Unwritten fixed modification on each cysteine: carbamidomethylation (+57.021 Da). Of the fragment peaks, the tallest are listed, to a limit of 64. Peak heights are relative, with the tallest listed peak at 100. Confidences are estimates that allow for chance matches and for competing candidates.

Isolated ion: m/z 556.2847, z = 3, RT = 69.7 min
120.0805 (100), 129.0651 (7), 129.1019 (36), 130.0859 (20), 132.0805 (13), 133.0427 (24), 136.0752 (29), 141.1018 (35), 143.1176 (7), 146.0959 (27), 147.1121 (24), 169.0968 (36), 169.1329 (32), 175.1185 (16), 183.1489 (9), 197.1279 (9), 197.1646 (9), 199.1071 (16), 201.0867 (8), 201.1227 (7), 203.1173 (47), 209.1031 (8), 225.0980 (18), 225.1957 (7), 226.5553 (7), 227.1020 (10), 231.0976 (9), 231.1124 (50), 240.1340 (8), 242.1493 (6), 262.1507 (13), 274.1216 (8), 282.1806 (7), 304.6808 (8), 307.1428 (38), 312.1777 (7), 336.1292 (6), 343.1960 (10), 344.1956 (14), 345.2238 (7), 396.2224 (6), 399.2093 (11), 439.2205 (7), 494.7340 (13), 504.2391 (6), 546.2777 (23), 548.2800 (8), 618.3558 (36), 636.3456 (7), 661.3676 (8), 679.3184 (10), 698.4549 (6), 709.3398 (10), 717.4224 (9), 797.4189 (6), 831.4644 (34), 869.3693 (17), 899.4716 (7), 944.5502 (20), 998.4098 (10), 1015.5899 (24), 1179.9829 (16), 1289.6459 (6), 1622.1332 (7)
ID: (+26.02)-FGLESHAHTIQICK [0.85]
Precursor error: +1.5 ppm
Matched intensity: 41%
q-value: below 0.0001
Source protein: ATP-binding cassette sub-family F member 1 (ABCF1, Q8NE71)
Observed mass: 1665.832 Da
Explained peaks: 120.0805 is imm. F, 129.1019 is y1-H2O, 130.0859 is y1-NH3, 133.0427 is imm. C(cam), 146.0959 is a1, 147.1121 is y1, 203.1173 is a2, 231.1124 is b2, 307.1428 is y2, 343.1960 is internal-TIQ, 344.1956 is b3, 494.7340 is b9-H2O++, 548.2800 is y4, 661.3676 is y5, 679.3184 is b6-H2O, 899.4716 is y7

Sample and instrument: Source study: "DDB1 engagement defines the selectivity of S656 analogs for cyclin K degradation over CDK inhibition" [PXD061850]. The biological material was derived from Homo sapiens. Experimental condition: strain: OCI-AML5; material: cells. Enzyme used for proteolysis: trypsin. Acquisition: HCD on Q Exactive HF.